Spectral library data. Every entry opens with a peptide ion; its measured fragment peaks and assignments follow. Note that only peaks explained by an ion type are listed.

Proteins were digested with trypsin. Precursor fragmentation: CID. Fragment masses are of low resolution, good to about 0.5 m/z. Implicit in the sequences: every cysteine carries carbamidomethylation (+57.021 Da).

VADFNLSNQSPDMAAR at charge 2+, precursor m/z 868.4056
448.20 21 y4+
643.40 21 b6-NH3+ or y12-H2O++
660.28 100 y6+ or b6+
747.41 72 b7+ or y7+
783.40 39 y14++
859.56 68 precursor-H2O++
875.37 20 y8+
989.44 60 y9+
1058.44 25 b10-H2O+ or y10-H2O+
1076.48 100 y10+
1077.52 39 y10+ 13C
1189.49 27 y11+
1303.60 22 y12+
Conf.: very high, 99%

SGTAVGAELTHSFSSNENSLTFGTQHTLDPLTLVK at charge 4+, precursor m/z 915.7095
670.47 8 y6+
673.33 6 b8+
683.56 7 y12++
785.53 12 y7+
801.69 16 y22+++
836.18 21 y15++
838.54 28 b17++
892.66 19 y16++
895.57 9 b18++
936.15 17 y17++
939.04 11 b19++
959.12 8 y26+++ or b28+++
993.20 46 y18++
1057.44 12 y19++ or y29-H2O+++
1063.47 26 y29+++
1082.47 100 y30+++
1114.94 25 y20++
1115.68 33 y31+++
1158.31 12 y21++
1201.80 23 y22++
1258.55 7 b13+
Conf.: very high, 99%

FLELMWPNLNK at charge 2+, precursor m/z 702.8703
261.13 13 y2+ or b2+
503.21 19 b4+
568.28 14 y5-NH3+
585.25 53 y5+
634.28 59 b5+
693.52 68 precursor-H2O++
771.36 100 y6+
772.41 38 y6+ 13C
820.48 43 b6+
821.41 20 b6+ 13C
902.43 42 y7+
903.31 15 y7+ 13C
1015.54 17 y8+
1144.59 33 y9+
Conf.: very high, 99%

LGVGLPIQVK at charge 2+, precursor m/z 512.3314
270.13 9 b3+
327.14 6 b4+
427.44 24 y8++
440.26 46 b5+
441.31 11 b5+ 13C
455.98 6 y9++
503.03 49 precursor-H2O++
584.33 100 y5+
585.31 21 y5+ 13C
697.43 12 y6+
754.45 45 y7+
755.50 11 y7+ 13C
761.39 61 b8-NH3+
762.39 24 b8-NH3+ 13C
778.43 7 b8+
853.50 7 y8+
877.50 7 b9+
Conf.: very high, 99%

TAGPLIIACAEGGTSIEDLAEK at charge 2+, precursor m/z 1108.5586
666.39 19 b7+
704.34 22 y6+
904.56 27 y8+
993.90 23 y19++
1005.36 34 y9+
1013.51 19 y20-H2O++
1022.81 64 y20++
1058.22 25 y21++
1062.45 57 y10+
1063.51 25 y10+ 13C
1079.57 30 b11-H2O+
1097.59 19 b11+
1119.57 72 y11+
1248.56 25 y12+
1319.60 44 y13+
1479.63 66 y14+
1480.60 22 y14+ 13C
1494.80 24 b16-H2O+
1550.66 90 y15+
1551.63 46 y15+ 13C
1663.75 100 y16+
1664.69 24 y16+ 13C
Conf.: very high, 99%